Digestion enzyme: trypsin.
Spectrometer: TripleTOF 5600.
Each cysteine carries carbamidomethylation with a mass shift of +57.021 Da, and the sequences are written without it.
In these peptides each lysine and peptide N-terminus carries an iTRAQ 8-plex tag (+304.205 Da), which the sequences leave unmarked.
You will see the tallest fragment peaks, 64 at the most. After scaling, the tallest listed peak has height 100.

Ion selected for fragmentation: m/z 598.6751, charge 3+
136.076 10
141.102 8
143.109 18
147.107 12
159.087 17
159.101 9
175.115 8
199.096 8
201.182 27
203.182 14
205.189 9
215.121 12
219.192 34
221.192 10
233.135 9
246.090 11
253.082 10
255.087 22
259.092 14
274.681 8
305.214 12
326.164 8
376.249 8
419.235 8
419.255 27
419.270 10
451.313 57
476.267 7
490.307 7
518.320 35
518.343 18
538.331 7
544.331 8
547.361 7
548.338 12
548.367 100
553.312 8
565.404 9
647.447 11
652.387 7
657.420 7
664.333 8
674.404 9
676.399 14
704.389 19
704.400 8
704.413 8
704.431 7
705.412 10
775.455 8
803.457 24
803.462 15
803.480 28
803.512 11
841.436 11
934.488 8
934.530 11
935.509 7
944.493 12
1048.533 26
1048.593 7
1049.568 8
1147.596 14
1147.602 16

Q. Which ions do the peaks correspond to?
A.
* 451.313 = y1+
* 548.367 = y2+
* 274.681 = y2++
* 647.447 = y3+
* 419.255 = b1+
* 518.320 = b2+
* 704.400 = b3+
* 803.480 = b4+
* 934.530 = b5+
* 1048.533 = b6+
* 1147.602 = b7+
* 490.307 = a2+
* 676.399 = a3+
* 305.214 = tag ion

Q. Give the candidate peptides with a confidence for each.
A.
* NVWVMNVVPK (99%)